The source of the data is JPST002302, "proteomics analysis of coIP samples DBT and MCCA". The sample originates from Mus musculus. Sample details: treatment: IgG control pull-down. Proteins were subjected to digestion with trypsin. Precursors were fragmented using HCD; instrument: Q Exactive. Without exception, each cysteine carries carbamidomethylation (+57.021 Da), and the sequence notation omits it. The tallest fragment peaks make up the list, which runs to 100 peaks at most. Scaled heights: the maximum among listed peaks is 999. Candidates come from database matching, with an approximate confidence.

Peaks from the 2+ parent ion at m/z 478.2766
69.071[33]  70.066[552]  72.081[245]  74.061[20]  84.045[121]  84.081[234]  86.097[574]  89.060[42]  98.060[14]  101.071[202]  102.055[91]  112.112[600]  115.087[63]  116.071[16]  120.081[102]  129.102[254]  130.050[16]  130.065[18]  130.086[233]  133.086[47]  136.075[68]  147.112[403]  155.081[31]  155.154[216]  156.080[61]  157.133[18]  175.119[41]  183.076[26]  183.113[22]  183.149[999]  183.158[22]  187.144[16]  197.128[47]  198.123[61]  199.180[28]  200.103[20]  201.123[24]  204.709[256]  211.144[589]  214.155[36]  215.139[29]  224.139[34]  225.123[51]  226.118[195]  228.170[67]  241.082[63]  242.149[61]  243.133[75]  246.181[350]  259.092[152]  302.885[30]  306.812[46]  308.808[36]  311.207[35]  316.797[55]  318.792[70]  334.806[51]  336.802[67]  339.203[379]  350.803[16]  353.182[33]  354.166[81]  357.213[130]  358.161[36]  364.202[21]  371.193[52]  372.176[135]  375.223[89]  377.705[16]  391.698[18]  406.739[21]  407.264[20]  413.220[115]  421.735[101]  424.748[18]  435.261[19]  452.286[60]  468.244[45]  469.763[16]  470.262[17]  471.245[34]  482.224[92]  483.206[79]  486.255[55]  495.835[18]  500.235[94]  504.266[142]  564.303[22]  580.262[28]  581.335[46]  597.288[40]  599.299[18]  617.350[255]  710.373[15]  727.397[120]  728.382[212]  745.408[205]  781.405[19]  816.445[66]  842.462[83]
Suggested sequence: (+26)-IAQLEEVK - 0.85; or other - 0.15
Precursor error: +0.1 ppm
Share of listed intensity explained: 71%
Organism: Mus musculus
Fragment ions: y1 = 147.112, y2 = 246.181, y3 = 375.223, y4 = 504.266, y5 = 617.350, y6 = 745.408, y7 = 816.445, b2 = 211.144, b3 = 339.203, b4 = 452.286, b6 = 710.373, y1-H2O = 129.102, y1-NH3 = 130.086, y2-H2O = 228.170, y3-H2O = 357.213, y4-H2O = 486.255, y6-H2O = 727.397, y6-NH3 = 728.382, y6-H2O^2 = 364.202, b4-NH3 = 435.261, b5-NH3 = 564.303, a1 = 112.112, a2 = 183.149, a3 = 311.207, prec-NH3^2 = 469.763, internal AQ = 200.103, internal QL-CO = 214.155, internal LE-CO = 215.139, internal LE-H2O = 225.123, internal EE-H2O = 241.082, internal QL = 242.149, internal LE = 243.133, internal EE = 259.092, internal QLE-H2O = 353.182, internal LEE-H2O = 354.166, internal EEV = 358.161, internal QLE = 371.193, internal LEE = 372.176, internal LEEV = 471.245, internal QLEE = 500.235, immonium V = 72.081, immonium E-H2O = 84.045, immonium K-NH3 = 84.081, immonium L/I = 86.097, immonium Q = 101.071, immonium E = 102.055, prec-NH3^2 13C = 470.262